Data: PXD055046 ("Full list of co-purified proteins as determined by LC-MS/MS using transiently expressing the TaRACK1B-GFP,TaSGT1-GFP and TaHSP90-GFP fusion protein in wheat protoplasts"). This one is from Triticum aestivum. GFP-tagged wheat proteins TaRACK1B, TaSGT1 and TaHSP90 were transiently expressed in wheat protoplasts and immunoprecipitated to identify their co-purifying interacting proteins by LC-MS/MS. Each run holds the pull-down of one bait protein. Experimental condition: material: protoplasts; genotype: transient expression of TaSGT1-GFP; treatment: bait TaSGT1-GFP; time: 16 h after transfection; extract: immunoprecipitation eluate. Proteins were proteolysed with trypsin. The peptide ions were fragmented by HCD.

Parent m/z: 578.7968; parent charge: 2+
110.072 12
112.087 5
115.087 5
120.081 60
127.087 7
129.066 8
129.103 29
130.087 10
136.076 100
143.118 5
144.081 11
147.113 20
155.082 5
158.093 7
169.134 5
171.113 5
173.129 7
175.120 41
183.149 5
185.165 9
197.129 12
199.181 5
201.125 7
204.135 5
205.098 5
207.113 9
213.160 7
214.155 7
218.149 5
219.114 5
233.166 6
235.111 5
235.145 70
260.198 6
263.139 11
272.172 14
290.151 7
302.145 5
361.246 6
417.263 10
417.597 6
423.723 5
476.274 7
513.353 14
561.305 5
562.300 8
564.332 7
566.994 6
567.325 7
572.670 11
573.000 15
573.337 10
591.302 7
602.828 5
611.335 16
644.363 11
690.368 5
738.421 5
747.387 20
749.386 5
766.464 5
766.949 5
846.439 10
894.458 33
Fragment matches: y1 (147.113) | y2 (260.198) | y3 (361.246) | y4 (476.274) | y5 (591.302) | y6 (690.368) | y7 (747.387) | y8 (894.458) | b2 (263.139) | y1-H2O (129.103) | y1-NH3 (130.087) | a2 (235.145) | internal-FG (205.098) | F immonium (120.081) | Y immonium (136.076)
Rank 1: YVFGVDDTLK
Certainty: firm, 98%
Chemical formula: C54H81N11O17
Precursor error: -1.9 ppm
Cleavages seen: 8 of 9
Neutral mass: 1155.579 Da
Residues whose order the peaks leave open: Y1-V2